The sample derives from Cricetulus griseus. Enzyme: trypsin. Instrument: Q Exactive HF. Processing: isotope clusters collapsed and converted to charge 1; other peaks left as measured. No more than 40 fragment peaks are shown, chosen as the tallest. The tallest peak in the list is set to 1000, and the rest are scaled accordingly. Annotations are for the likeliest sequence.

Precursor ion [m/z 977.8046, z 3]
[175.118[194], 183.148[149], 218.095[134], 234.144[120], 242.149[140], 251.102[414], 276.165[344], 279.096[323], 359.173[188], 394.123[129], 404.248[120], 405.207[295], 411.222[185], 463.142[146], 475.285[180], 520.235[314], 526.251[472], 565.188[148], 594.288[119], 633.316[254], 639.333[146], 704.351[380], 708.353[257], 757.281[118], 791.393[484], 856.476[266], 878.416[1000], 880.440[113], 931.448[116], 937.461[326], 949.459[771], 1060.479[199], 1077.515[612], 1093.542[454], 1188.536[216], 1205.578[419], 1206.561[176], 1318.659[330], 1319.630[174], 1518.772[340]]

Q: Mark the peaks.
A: 175.118: y1 | 276.165: y2 | 405.207: y3 | 520.235: y4 | 633.316: y5 | 704.351: y6 | 791.393: y7 | 878.416: y8 | 949.459: y9 | 1077.515: y10 | 1205.578: y11 | 1318.659: y12 | 1518.772: y14 | 279.096: b2 | 394.123: b3 | 931.448: y9-H2O | 1060.479: y10-NH3 | 1188.536: y11-NH3 | 594.288: y11-H2O++ | 463.142: b4-H2O | 757.281: b6-H2O | 251.102: a2 | 242.149: LQ internal | 411.222: PIAE internal | 526.251: PIAED internal | 639.333: PIAEDI internal

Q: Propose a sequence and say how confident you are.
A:
- DYDSFFPIAEDISLLQQASSALDETR (prob. 99%)